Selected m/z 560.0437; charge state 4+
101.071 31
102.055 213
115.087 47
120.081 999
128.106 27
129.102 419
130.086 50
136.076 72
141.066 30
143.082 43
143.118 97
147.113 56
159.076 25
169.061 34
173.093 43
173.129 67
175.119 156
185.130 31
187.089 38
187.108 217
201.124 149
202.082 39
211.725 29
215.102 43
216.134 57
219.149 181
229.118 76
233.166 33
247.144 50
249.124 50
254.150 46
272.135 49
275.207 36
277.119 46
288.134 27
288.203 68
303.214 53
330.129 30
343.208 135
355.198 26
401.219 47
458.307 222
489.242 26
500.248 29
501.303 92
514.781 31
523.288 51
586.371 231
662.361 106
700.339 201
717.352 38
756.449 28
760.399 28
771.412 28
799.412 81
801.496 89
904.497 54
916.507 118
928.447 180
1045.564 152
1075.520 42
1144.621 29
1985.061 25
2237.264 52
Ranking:
  EGFIRDVEFVEDSKQGIIR [confident]
Modified residues: none; Formula: C99H157N27O32; Matched intensity: 67%; Bond coverage: 9 of 18; Measured neutral mass: 2236.146 Da; Residues whose order the peaks leave open: E1-D6, V7-F9, S13-K14, G16-I17
Assignments:
| m/z | ion |
|---|---|
| 175.119 | y1 |
| 288.203 | y2 |
| 458.307 | y4 |
| 586.371 | y5 |
| 801.496 | y7 |
| 916.507 | y8 |
| 1045.564 | y9 |
| 523.288 | y9(2+) |
| 1144.621 | y10 |
| 760.399 | y13(2+) |
| 514.781 | y9-NH3(2+) |
| 169.061 | b2-H2O |
| 700.339 | b6-H2O |
| 799.412 | b7-H2O |
| 928.447 | b8-H2O |
| 1075.520 | b9-H2O |
| 102.055 | a1 |
| 159.076 | a2 |
| 187.108 | internal-DV-CO |
| 201.124 | internal-VE-CO |
| 215.102 | internal-DV |
| 216.134 | internal-SK |
| 219.149 | internal-FV-CO |
| 229.118 | internal-VE |
| 247.144 | internal-FV |
| 249.124 | internal-EF-CO |
| 272.135 | internal-RD |
| 277.119 | internal-EF |
| 500.248 | internal-RDVE |
| 101.071 | Q immonium |
| 120.081 | F immonium |

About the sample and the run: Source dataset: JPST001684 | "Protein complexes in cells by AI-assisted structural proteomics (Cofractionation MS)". Taxonomy: Bacillus subtilis subsp. subtilis str. 168. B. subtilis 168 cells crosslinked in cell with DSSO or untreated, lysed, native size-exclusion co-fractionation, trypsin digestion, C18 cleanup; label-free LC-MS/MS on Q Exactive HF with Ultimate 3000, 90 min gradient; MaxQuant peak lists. Sample conditions: strain: 168. Peptides were generated by digestion with trypsin.